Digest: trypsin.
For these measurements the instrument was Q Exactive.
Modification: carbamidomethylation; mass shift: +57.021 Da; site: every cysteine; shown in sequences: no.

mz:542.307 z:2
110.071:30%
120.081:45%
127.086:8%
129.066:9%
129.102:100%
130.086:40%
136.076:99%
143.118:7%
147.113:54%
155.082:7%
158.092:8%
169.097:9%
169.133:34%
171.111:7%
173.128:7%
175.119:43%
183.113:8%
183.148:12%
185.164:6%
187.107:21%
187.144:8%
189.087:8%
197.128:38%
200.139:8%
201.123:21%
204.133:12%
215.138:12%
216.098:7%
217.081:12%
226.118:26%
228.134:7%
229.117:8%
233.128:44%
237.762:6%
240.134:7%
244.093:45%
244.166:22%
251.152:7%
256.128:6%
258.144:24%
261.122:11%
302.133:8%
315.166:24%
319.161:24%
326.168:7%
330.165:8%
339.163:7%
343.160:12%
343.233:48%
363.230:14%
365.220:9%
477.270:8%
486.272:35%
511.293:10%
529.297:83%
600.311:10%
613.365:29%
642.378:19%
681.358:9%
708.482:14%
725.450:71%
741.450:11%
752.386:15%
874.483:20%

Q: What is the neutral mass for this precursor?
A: Evaluating 2 × (m/z − 1.00728) gives 1082.599 Da.

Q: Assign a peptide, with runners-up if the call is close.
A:
1. AGDVVLPLDGK (0.99)

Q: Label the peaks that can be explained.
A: 147.113 y1 +K | 204.133 y2 +G | 319.161 y3 +D | 529.297 y5 +PL | 642.378 y6 +L | 741.450 y7 +V | 129.066 b2 +AG | 244.093 b3 +D | 343.160 b4 +V | 129.102 y1-H2O | 130.086 y1-NH3 | 187.107 y2-NH3 | 302.133 y3-NH3 | 511.293 y5-H2O | 216.098 a3 | 315.166 a4 | 326.168 internal PLD

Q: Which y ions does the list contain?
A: y1, y2, y3, y5, y6 and y7.

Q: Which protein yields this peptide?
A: Trichohyalin isoform X1 (LOC100577498, A0A7M7GZL8), residues 111 to 121.